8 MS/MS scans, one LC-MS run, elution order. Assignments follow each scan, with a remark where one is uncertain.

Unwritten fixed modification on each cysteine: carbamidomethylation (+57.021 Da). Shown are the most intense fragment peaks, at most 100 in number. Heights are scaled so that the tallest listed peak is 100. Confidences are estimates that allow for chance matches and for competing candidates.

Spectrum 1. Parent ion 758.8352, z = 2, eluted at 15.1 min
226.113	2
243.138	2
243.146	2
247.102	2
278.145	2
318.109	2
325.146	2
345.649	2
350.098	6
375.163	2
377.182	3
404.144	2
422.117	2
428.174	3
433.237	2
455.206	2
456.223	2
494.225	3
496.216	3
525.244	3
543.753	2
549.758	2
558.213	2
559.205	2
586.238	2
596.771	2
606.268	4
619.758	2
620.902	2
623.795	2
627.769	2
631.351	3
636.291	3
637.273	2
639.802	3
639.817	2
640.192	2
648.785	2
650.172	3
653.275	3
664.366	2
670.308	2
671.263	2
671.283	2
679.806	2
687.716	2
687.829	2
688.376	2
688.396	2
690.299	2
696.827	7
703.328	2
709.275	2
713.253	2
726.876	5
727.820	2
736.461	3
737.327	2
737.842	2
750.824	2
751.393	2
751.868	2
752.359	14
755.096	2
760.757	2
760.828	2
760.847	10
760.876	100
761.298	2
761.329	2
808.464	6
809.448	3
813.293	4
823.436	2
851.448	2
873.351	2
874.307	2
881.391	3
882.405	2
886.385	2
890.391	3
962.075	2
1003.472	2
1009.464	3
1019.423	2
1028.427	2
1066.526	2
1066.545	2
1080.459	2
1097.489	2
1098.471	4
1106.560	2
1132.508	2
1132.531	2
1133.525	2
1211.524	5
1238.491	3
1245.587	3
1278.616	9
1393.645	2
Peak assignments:
m/z 375.163: y3-H2O
m/z 377.182: b3
m/z 494.225: y4
m/z 627.769: y10++
m/z 636.291: b5
m/z 752.359: y6
m/z 881.391: y7
m/z 1009.464: y8
Top candidate: YVNMQESK(+43.01)TDMK (confidence 0.25); YVNMQESKTDMK(+43.01) (confidence 0.15); anything else (confidence 0.60)
These differ only in where the modification sits.
Observed mass: 1515.656 Da

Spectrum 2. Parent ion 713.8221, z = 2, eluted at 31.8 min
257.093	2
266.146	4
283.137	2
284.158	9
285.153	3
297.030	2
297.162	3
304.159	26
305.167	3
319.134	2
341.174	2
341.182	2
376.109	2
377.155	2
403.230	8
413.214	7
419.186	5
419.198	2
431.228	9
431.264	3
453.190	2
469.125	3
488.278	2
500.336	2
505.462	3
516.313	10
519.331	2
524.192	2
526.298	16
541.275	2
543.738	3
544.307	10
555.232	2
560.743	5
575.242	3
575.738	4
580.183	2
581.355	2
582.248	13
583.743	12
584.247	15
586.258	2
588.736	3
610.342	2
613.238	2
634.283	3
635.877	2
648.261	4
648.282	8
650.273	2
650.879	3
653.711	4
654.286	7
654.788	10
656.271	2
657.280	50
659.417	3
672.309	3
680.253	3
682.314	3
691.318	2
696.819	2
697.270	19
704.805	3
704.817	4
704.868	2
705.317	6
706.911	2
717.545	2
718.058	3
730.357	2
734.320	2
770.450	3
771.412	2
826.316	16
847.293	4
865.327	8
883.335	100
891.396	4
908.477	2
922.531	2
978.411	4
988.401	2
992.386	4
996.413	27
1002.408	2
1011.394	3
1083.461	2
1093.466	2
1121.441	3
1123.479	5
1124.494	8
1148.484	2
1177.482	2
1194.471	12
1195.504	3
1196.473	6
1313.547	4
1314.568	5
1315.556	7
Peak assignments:
m/z 266.146: int(T(-18.01)SI-H2O)
m/z 284.158: int(T(-18.01)SI)
m/z 304.159: y2
m/z 403.230: a4
m/z 413.214: b4-H2O
m/z 419.186: y3
m/z 431.228: b4
m/z 516.313: a5
m/z 526.298: b5-H2O
m/z 544.307: b5
m/z 575.242: y10-NH3++
m/z 575.738: y10-NH3++ iso1
m/z 582.248: y4
m/z 583.743: y10++
m/z 584.247: y10++ iso1
m/z 648.282: y11-H2O++
m/z 657.280: y11++
m/z 680.253: y5-NH3
m/z 697.270: y5
m/z 704.817: parent-H2O++
m/z 705.317: parent-NH3++
m/z 730.357: b7
m/z 826.316: y6
m/z 865.327: y7-H2O
m/z 883.335: y7
m/z 978.411: y8-H2O
m/z 996.413: y8
m/z 1083.461: y9
m/z 1123.479: b10
m/z 1148.484: y10-H2O
m/z 1313.547: y11
Top candidate: IFT(-18.01)SIGEDYDER (confidence 0.80); IFTS(-18.01)IGEDYDER (confidence 0.10)
These differ only in where the modification sits.
Observed mass: 1425.630 Da

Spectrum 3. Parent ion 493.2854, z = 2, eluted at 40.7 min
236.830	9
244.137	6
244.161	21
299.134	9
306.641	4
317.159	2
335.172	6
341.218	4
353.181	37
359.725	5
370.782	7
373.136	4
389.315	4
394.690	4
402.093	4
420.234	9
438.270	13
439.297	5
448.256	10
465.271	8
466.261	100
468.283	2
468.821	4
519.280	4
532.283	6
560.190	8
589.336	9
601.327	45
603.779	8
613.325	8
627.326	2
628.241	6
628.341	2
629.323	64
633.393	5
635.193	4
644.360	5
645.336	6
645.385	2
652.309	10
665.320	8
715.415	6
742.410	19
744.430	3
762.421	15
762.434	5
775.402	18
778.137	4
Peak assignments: none
Top candidate: none found
Observed mass: 984.556 Da

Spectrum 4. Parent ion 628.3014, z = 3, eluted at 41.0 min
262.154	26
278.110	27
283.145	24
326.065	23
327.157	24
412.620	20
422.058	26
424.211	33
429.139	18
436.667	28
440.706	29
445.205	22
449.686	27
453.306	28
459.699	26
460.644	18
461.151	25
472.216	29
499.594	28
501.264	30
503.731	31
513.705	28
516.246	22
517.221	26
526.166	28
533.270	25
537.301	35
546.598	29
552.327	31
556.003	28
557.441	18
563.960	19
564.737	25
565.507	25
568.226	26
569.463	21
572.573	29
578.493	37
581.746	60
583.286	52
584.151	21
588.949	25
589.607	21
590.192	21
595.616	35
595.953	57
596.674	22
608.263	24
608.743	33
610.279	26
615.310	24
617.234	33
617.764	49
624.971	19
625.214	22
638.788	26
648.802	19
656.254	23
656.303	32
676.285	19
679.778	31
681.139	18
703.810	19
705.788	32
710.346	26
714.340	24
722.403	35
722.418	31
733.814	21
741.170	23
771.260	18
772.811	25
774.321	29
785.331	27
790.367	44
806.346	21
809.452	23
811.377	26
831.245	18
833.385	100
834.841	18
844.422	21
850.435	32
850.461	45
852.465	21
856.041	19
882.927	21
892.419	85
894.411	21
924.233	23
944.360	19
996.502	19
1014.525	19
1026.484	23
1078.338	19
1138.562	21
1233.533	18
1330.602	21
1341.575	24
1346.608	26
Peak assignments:
m/z 424.211: y3
m/z 517.221: b9++
m/z 537.301: y4
m/z 581.746: b10++
m/z 608.263: b11-H2O++
m/z 710.346: b7
m/z 850.461: y7
m/z 892.419: y15++
m/z 996.502: y8-NH3
m/z 1233.533: b11
m/z 1346.608: b12
Top candidate: VFT(-18.01)GSVHCYEAILYNK (confidence 0.15); VFTGS(-18.01)VHCYEAILYNK (confidence 0.10); anything else (confidence 0.75)
These differ only in where the modification sits.
Observed mass: 1881.882 Da

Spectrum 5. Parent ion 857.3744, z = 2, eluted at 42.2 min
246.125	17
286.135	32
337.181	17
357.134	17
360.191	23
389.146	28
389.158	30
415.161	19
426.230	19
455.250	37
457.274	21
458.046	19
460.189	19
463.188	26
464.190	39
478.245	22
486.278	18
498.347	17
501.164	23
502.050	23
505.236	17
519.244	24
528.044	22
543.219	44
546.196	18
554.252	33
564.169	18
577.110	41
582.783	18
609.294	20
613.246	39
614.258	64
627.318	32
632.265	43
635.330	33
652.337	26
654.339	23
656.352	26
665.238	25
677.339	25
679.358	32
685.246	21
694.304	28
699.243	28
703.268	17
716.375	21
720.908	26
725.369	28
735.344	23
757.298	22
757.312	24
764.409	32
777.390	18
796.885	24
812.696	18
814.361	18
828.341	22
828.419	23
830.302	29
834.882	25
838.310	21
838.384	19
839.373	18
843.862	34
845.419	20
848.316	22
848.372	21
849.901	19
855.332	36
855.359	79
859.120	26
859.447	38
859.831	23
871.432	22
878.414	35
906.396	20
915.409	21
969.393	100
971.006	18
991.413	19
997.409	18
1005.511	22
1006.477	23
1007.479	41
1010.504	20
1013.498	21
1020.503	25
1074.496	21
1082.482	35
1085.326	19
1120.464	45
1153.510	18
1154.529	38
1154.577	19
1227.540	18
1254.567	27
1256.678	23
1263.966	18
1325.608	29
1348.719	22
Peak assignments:
m/z 246.125: a2
m/z 389.146: b3
m/z 460.189: b4
m/z 464.190: y3
m/z 543.219: b5-H2O
m/z 614.258: b6-H2O
m/z 632.265: b6
m/z 848.372: parent-H2O++
m/z 855.359: y6
m/z 969.393: y7
m/z 1082.482: y8
m/z 1120.464: b10-NH3
m/z 1153.510: y9
m/z 1254.567: y10
m/z 1325.608: y11
Top candidate: CLDATALNYDLCER (confidence 0.99)
Chemical formula: C70H112N20O26S2; Monoisotopic mass: 1712.7498 Da; Observed mass: 1712.734 Da; Termini: one end was not made by the enzyme

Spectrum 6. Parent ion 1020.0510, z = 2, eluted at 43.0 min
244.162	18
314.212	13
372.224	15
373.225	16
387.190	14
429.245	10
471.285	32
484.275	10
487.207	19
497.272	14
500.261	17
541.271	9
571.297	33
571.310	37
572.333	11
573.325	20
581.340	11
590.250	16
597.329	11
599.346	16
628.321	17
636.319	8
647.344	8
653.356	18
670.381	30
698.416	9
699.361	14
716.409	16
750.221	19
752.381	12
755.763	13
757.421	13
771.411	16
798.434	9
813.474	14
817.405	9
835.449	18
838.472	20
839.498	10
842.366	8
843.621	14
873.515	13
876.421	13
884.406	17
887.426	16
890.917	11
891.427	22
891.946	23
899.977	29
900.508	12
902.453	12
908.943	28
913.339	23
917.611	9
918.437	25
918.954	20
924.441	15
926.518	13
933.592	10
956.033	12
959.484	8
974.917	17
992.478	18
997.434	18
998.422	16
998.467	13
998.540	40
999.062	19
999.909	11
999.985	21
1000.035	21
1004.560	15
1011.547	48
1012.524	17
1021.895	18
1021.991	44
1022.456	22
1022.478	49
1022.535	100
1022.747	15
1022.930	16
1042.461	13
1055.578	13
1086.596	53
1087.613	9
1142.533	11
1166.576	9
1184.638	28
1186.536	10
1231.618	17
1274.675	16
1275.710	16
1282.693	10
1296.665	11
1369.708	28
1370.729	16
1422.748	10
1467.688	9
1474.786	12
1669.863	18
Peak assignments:
m/z 244.162: y2
m/z 372.224: y3
m/z 471.285: y4
m/z 571.310: b5
m/z 599.346: y5
m/z 653.356: b6-NH3
m/z 670.381: b6
m/z 698.416: y6
m/z 757.421: b7
m/z 838.472: b8-H2O
m/z 926.518: y8
m/z 1011.547: parent-NH3++
m/z 1055.578: y9
m/z 1166.576: y10-NH3
m/z 1282.693: y11
m/z 1369.708: y12
m/z 1422.748: b13-H2O
Top candidate: LQSK(+43.01)AVSVQEDLVQVQPK (confidence 0.85); (+43.01)-LQSKAVSVQEDLVQVQPK (confidence 0.05)
These differ only in where the modification sits.
Chemical formula: C88H151N25O30; Monoisotopic mass: 2038.1059 Da; Observed mass: 2038.087 Da

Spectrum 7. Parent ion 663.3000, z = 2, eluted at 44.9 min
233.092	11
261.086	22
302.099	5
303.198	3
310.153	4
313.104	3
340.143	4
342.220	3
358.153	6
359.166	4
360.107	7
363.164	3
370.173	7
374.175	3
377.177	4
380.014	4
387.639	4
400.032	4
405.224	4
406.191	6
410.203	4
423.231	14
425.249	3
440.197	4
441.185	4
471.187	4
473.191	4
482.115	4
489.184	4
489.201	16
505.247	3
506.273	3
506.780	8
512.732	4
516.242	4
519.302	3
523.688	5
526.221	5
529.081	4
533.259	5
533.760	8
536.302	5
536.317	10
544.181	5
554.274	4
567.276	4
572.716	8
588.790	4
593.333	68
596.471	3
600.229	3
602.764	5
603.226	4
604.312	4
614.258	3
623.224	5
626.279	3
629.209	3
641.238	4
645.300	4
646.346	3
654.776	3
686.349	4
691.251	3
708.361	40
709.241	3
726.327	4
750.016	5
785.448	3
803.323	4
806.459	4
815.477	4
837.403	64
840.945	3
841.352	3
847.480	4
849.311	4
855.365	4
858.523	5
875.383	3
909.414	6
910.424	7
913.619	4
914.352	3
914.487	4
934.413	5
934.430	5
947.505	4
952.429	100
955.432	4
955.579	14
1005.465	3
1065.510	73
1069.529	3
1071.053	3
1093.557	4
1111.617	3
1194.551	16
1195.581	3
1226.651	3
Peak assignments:
m/z 233.092: a2
m/z 261.086: b2
m/z 374.175: b3
m/z 405.224: y3-H2O
m/z 410.203: y7-H2O++
m/z 423.231: y3
m/z 471.187: b4-H2O
m/z 489.201: b4
m/z 533.259: y9++
m/z 536.317: y4
m/z 593.333: y5
m/z 600.229: b5-H2O
m/z 708.361: y6
m/z 837.403: y7
m/z 934.413: y8-H2O
m/z 952.429: y8
m/z 1065.510: y9
m/z 1194.551: y10
Top candidate: MELDEDGLTFR (confidence 0.99)
Chemical formula: C56H88N14O21S; Monoisotopic mass: 1324.5969 Da; Observed mass: 1324.585 Da

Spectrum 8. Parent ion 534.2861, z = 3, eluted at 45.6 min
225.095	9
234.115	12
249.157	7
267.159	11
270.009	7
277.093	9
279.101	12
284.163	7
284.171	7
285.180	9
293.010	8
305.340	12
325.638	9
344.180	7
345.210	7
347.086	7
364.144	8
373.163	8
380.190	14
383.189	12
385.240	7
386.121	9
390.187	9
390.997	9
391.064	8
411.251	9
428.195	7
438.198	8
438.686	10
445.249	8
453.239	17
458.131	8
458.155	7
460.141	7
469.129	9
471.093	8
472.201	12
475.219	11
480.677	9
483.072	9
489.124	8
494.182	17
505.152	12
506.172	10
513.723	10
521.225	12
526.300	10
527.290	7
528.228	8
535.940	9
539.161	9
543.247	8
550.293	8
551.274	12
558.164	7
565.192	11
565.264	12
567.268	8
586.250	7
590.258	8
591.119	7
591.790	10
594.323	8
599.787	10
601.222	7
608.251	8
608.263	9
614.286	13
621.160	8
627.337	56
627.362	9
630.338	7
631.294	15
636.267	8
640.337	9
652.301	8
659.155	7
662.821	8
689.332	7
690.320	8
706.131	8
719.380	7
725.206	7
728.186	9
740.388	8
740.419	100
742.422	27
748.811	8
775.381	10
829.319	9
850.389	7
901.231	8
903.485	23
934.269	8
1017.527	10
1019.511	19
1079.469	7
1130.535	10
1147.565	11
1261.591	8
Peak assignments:
m/z 284.171: y2
m/z 344.180: int(LTE)
m/z 380.190: int(ELH)
m/z 472.201: int(LN(+0.98)EN)
m/z 526.300: y4
m/z 565.264: y9-NH3++
m/z 627.337: y5
m/z 631.294: y10++
m/z 740.419: y6
m/z 903.485: y7
m/z 1017.527: y8
m/z 1261.591: y10
Top candidate: LILN(+0.98)ENYLTELHK (confidence 0.80); LILNEN(+0.98)YLTELHK (confidence 0.15)
These differ only in where the modification sits.
Observed mass: 1599.836 Da

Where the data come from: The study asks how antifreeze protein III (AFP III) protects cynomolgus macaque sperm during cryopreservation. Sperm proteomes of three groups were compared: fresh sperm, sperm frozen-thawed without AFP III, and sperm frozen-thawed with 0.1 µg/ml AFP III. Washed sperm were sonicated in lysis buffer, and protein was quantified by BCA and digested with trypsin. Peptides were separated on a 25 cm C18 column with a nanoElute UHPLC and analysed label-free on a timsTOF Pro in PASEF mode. Conditions of this sample: organism: Macaca fascicularis; material: sperm. Digestion of the proteins employed trypsin. MS instrument: timsTOF Pro.